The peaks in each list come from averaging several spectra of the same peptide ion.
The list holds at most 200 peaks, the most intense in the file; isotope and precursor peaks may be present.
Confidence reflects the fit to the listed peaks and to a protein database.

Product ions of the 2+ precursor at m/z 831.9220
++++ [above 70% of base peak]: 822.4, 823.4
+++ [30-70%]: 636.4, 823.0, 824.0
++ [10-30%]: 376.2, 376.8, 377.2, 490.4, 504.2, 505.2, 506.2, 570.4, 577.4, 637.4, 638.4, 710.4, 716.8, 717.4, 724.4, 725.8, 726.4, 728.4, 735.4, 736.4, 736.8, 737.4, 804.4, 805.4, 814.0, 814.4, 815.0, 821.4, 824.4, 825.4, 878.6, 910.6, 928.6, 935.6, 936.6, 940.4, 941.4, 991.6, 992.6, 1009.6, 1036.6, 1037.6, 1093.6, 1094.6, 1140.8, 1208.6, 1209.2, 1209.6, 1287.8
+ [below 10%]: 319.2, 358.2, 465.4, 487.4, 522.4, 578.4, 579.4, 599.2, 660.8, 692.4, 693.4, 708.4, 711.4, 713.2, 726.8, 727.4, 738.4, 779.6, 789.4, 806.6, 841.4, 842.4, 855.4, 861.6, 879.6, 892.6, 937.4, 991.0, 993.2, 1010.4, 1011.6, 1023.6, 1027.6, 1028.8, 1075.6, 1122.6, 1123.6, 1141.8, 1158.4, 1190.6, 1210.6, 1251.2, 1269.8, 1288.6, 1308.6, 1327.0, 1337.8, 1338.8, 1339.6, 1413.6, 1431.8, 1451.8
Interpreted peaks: y3 at 319.2; y4 at 376.2; y5 at 505.2; y6 at 636.4; y7 at 735.4; y8 at 822.4; y9 at 935.6; y10 at 1036.6; y11 at 1093.6; y12 at 1208.6; b5 at 570.4; b7 at 728.4; b8 at 841.4; b9 at 928.6; b10 at 1027.6; b12 at 1287.8; b14 at 1431.8; y4-H2O at 358.2; y8-H2O at 804.4; y8-NH3 at 805.4; y11-H2O at 1075.6; y12-H2O at 1190.6; b7-H2O at 710.4; b9-H2O at 910.6; b10-H2O at 1009.6; b14-H2O at 1413.6; prec-H2O²⁺ at 823.0; y6 iso1 at 637.4; b7-H2O iso1 at 711.4; y7 iso1 at 736.4; y8-NH3 iso1 at 806.6; y9 iso1 at 936.6; b10-H2O iso1 at 1010.4; y10 iso1 at 1037.6; y11 iso1 at 1094.6
First choice: IVLEDGTLSVMEGSGR
Estimated probability: 0.99
Modifications: none | Elemental formula: C69H119N19O26S | Explained intensity: 43% | Bond coverage: 11 of 15

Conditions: The sample analysed here came from Danio rerio. Fragmentation mode: CID. The fragment scans are low resolution (about ±0.5 m/z).